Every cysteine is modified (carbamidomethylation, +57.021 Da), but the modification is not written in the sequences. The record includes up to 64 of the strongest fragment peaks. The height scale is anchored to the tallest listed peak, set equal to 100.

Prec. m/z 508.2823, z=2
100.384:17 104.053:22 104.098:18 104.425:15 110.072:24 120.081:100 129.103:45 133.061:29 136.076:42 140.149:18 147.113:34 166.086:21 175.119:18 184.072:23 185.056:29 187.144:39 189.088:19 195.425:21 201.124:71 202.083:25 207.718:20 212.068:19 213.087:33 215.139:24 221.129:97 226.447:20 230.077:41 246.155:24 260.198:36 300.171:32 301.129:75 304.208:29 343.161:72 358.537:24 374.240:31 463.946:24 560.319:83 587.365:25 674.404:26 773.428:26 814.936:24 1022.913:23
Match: NDLIWNIK (99%)
PTMs: none
Theoretical neutral mass: 1014.5498 Da
Error: +0.2 ppm
Explained intensity: 27%
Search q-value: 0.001
Taxon: Homo sapiens
Termini: one end was not made by the enzyme
Residues whose order the peaks leave open: N1-D2
Explained peaks: 129.10 y1-H2O | 147.11 y1 | 202.08 a2 | 212.07 b2-H2O | 230.08 b2 | 260.20 y2 | 343.16 b3 | 374.24 y3 | 560.32 y4

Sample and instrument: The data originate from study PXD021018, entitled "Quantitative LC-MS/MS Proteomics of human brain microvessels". The sample was taken from Homo sapiens. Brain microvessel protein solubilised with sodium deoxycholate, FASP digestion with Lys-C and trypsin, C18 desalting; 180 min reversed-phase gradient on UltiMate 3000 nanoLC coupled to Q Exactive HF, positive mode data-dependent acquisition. Conditions of this sample: material: brain microvessels; extract: tryptic peptides (FASP). Protease for the digest: trypsin. MS/MS on Q Exactive HF, fragmentation by HCD.